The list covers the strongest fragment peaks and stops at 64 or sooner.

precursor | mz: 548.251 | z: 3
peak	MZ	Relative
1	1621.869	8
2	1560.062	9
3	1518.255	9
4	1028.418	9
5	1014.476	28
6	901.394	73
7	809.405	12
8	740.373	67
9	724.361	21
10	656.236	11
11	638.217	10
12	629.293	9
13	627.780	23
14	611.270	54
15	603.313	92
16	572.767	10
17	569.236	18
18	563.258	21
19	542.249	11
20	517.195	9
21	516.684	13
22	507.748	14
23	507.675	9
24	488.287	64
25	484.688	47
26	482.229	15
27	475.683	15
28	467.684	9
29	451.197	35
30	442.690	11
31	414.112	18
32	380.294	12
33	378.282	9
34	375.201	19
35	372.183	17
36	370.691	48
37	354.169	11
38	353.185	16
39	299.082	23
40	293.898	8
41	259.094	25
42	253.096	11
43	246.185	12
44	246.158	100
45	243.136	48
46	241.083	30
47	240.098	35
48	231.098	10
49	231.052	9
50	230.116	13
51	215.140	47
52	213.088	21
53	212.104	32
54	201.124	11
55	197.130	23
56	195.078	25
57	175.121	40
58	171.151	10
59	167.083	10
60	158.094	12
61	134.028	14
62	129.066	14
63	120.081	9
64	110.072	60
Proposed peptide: QELEEIC[+58.0055]HDLEAR
Posterior probability: 0.99
Modified residues: carboxymethylation on C7 | Formula: C67H107N19O27S | Theoretical neutral mass: 1641.7304 Da | Bond coverage: 8 of 12 | Protein match: Myosin-9 (MYH9, P35579) | Location: 911-923 | Organism: Homo sapiens | Observed mass: 1641.731 Da | Order taken from the database: Q1-E5
Annotated peaks: 110.072 Imm-H; 158.094 y1-NH3; 175.121 y1; 215.140 internal-EL-CO; 230.116 a2; 231.098 internal-EE-CO; 240.098 b2-H2O; 241.083 b2-NH3; 243.136 internal-EL; 246.158 y2; 253.096 internal-HD; 259.094 internal-EE; 299.082 internal-C[+58.0055]H; 353.185 b3-H2O; 354.169 b3-NH3; 370.691 y6^2+; 375.201 y3; 414.112 internal-C[+58.0055]HD; 442.690 y7-NH3^2+; 451.197 y7^2+; 482.229 b4-H2O; 488.287 y4; 542.249 parent-H2O^3+; 563.258 y9-H2O^2+; 569.236 b9-H2O^2+; 603.313 y5; 611.270 b5-H2O; 627.780 y10-H2O^2+; 724.361 b6-H2O; 740.373 y6; 901.394 y7; 1014.476 y8

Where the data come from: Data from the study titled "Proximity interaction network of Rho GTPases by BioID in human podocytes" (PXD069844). This sample is of Homo sapiens origin. Sample details: material: immortalized podocytes, streptavidin pulldown; treatment: BioID bait Cdc42; genotype: nucleotide-free mutant. Digestion of the proteins employed trypsin. The mass spectrometer used for acquisition was Orbitrap Fusion.